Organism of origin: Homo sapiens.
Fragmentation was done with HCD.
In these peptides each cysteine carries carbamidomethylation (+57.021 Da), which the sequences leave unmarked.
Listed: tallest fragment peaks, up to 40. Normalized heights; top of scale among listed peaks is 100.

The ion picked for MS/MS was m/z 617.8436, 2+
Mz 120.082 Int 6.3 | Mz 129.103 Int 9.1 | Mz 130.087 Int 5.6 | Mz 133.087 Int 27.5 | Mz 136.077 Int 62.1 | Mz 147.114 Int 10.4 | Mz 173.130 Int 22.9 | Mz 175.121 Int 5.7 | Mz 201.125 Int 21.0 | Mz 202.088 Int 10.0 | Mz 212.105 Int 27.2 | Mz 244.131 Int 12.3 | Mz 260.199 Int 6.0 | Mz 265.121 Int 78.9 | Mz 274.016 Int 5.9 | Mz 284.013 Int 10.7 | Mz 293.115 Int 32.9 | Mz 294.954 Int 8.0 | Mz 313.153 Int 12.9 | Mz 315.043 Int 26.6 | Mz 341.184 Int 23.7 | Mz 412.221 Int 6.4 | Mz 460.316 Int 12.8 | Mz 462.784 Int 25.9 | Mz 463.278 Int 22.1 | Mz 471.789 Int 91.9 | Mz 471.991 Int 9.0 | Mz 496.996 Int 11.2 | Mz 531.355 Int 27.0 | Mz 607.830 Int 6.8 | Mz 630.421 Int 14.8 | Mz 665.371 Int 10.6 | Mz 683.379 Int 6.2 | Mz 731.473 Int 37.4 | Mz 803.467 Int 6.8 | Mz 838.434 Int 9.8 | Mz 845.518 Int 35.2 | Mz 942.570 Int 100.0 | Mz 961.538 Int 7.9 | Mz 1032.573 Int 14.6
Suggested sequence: YEPNTVASLLK
Est. probability: 99%
Mods: none; Calculated mass: 1233.6605 Da; Bond coverage: 8 of 10; Taxon: Homo sapiens
Ion assignments:
y9	942.570
y9²⁺	471.789
a2	265.121
imm. Y	136.077
y7	731.473
y8	845.518
b2	293.115
internal PN	212.105
y5	531.355
y9-H2O²⁺	462.784
internal TV-CO	173.130
y9-NH3²⁺	463.278
internal TV	201.125
y6	630.421
internal PNT	313.153
y4	460.316
y1	147.114
y1-H2O	129.103
internal PNTV	412.221
y2	260.199
y1-NH3	130.087